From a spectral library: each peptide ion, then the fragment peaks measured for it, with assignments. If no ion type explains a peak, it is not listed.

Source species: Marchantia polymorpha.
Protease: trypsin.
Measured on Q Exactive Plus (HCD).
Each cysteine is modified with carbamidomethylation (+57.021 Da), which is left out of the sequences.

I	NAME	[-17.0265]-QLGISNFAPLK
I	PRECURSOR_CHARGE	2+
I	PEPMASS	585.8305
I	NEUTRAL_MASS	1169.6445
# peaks
1) mz[101.071]=2.3 "imm. Q"
2) mz[120.080]=11.9 "imm. F"
3) mz[129.102]=11.2 "y_1-H2O"
4) mz[130.086]=11.1 "y_1-NH3"
5) mz[141.102]=2.5 "int. AP-CO"
6) mz[143.117]=62.4 "int. LG-CO"
7) mz[147.112]=28.4 "y_1"
8) mz[169.097]=3.9 "int. AP"
9) mz[171.112]=6.8 "int. LG"
10) mz[173.128]=3.7 "int. IS-CO"
11) mz[183.113]=2.7 "int. IS-H2O"
12) mz[183.148]=9.0 "int. PL-CO"
13) mz[197.127]=9.3 "a_2"
14) mz[201.123]=8.1 "int. IS"
15) mz[202.081]=6.4 "int. SN"
16) mz[211.144]=7.7 "int. PL"
17) mz[225.122]=12.0 "b_2"
18) mz[254.148]=2.9 "a_3"
19) mz[258.144]=5.7 "int. GIS"
20) mz[260.196]=7.1 "y_2"
21) mz[282.144]=2.9 "b_3"
22) mz[339.237]=4.6 "y_3-H2O"
23) mz[349.150]=10.5 "int. SNF"
24) mz[357.248]=89.5 "y_3"
25) mz[367.232]=49.2 "a_4"
26) mz[395.229]=12.3 "b_4"
27) mz[420.186]=5.5 "int. SNFA"
28) mz[428.285]=24.3 "y_4"
29) mz[464.249]=2.7 "b_5-H2O"
30) mz[464.766]=2.5 "y_9-H2O++"
31) mz[482.258]=10.9 "b_5"
32) mz[575.351]=12.5 "y_5"
33) mz[578.290]=2.6 "b_6-H2O"
34) mz[689.392]=18.8 "y_6"
35) mz[743.372]=14.0 "b_7"
36) mz[759.403]=3.9 "y_7-NH3"
37) mz[776.426]=100.0 "y_7"
38) mz[946.537]=2.9 "y_9"
P(correct): 0.99